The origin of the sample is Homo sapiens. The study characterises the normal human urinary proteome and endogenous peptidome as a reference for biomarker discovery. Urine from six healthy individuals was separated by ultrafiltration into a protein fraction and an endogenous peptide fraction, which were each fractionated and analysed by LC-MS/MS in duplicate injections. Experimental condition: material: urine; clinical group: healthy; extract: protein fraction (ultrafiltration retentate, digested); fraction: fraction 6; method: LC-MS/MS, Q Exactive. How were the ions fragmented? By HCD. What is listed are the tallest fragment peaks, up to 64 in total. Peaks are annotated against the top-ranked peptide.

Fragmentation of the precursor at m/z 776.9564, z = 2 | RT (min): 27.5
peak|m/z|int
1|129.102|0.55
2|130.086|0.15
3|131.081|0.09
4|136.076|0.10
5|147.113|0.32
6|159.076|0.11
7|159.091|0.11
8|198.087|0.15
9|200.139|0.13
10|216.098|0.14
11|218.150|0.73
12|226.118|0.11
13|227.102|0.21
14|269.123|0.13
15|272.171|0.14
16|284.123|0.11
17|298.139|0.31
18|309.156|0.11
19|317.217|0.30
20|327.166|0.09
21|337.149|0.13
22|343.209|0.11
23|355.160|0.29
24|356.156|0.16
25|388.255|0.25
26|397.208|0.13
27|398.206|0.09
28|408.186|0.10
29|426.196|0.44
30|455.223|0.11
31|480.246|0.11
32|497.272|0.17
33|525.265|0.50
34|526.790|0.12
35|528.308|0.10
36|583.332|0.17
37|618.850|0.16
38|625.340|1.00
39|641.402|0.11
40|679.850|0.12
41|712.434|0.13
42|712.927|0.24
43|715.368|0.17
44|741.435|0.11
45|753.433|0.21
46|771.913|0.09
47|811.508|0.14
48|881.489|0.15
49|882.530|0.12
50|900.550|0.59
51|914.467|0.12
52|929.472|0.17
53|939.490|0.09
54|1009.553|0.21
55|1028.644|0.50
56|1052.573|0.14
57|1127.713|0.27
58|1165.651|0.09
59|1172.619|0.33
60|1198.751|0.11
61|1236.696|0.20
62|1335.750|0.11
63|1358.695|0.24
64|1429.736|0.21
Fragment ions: 147.113 -> y(1) +K; 218.150 -> y(2) +A; 317.217 -> y(3) +V; 388.255 -> y(4) +A; 900.550 -> y(9); 1028.644 -> y(10) +K; 1127.713 -> y(11) +V; 1198.751 -> y(12) +A; 712.927 -> y(14)++ +PE; 741.435 -> y(15)++ +G; 226.118 -> b(3) +AGP; 355.160 -> b(4) +E; 426.196 -> b(5) +A; 525.265 -> b(6) +V; 939.490 -> b(10); 1052.573 -> b(11) +L; 526.790 -> b(11)++; 1165.651 -> b(12) +L; 583.332 -> b(12)++; 1236.696 -> b(13) +A; 618.850 -> b(13)++; 1335.750 -> b(14) +V; 129.102 -> y(1)-H2O; 130.086 -> y(1)-NH3; 200.139 -> y(2)-H2O; 337.149 -> b(4)-H2O; 408.186 -> b(5)-H2O; 327.166 -> a(4); 398.206 -> a(5); 497.272 -> a(6); 227.102 -> internal-PE; 284.123 -> internal-GPE; 298.139 -> internal-PEA; 397.208 -> internal-PEAV
Best hit: AGPEAVKGQTLLAVAK
Match confidence: near certain
PTMs: none
Molecular formula: C69H121N19O21
Theoretical neutral mass: 1551.8984 Da
Mass error: -0.1 ppm
Intensity explained: 61%
Species: Homo sapiens
Neutral mass: 1551.898 Da
Order not shown by the fragments: G8-T10